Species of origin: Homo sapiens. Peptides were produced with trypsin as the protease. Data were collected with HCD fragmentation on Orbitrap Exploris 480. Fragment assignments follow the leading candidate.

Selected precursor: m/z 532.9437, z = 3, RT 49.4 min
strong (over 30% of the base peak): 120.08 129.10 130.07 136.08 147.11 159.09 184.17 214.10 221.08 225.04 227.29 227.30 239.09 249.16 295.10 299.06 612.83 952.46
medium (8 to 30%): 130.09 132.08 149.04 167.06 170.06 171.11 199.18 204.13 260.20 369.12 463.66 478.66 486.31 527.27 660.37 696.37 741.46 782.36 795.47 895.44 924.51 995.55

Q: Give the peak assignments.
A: 129.10 -> y1-H2O | 130.09 -> y1-NH3 | 147.11 -> y1 | 159.09 -> imm(W) | 260.20 -> y2 | 527.27 -> precursor-NH3^3 | 612.83 -> y11^2 | 795.47 -> y7 | 924.51 -> y8 | 995.55 -> y9

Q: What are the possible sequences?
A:
1. WWTQAQ[+0.9840]AHDLVIK (98%)